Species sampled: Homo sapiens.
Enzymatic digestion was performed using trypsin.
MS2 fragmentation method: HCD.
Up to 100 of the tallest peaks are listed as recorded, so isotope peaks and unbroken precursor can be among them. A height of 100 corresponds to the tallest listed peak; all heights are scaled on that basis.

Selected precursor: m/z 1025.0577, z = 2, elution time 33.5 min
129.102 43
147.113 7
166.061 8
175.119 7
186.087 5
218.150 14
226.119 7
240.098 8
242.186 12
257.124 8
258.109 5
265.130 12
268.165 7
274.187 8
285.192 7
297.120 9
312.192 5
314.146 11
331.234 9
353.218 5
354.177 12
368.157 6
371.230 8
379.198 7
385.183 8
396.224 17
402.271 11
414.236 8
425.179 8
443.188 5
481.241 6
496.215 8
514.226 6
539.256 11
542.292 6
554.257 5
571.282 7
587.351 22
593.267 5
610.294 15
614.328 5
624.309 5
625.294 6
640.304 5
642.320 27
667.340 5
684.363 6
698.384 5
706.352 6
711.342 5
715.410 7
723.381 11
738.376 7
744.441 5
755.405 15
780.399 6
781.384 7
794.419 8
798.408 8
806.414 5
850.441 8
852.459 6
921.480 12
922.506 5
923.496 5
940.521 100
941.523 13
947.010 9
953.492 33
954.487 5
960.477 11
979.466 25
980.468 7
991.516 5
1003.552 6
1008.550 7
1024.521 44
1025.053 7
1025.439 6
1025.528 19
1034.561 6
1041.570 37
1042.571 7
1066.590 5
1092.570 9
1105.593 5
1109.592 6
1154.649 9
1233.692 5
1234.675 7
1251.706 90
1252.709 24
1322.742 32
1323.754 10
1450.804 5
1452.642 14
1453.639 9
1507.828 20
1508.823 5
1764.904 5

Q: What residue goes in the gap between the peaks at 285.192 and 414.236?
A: The residue mass of glutamate (E) is 129.043, which matches the gap of 129.044.

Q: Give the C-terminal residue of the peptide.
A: Residue: lysine (K).

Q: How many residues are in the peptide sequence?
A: It has 19 residues.

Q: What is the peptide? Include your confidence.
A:
1. (carb)-LKEQGQAPITPQQGQALAK | secure, 99%

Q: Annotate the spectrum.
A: 147.113 -> y1, 218.150 -> y2, 331.234 -> y3, 402.271 -> y4, 587.351 -> y6, 715.410 -> y7, 940.521 -> y9, 1041.570 -> y10, 1154.649 -> y11, 1251.706 -> y12, 1322.742 -> y13, 1450.804 -> y14, 1507.828 -> y15, 947.010 -> y18++, 285.192 -> b2, 414.236 -> b3, 542.292 -> b4, 798.408 -> b7, 1008.550 -> b9, 1109.592 -> b10, 698.384 -> y7-NH3, 923.496 -> y9-NH3, 1233.692 -> y12-H2O, 1234.675 -> y12-NH3, 268.165 -> b2-NH3, 396.224 -> b3-H2O, 780.399 -> b7-H2O, 781.384 -> b7-NH3, 991.516 -> b9-NH3, 1092.570 -> b10-NH3, 129.102 -> a1, 1025.053 -> prec++, 186.087 -> internal QG, 226.119 -> internal PQ, 240.098 -> internal EQ-H2O, 257.124 -> internal QQ, 258.109 -> internal EQ, 312.192 -> internal PIT, 314.146 -> internal QGQ, 354.177 -> internal PQQ, 385.183 -> internal QGQA, 443.188 -> internal EQGQ, 539.256 -> internal PQQGQ, 610.294 -> internal PQQGQA, 941.523 -> y9 isotope, 1042.571 -> y10 isotope, 1252.709 -> y12 isotope, 1323.754 -> y13 isotope, 1508.823 -> y15 isotope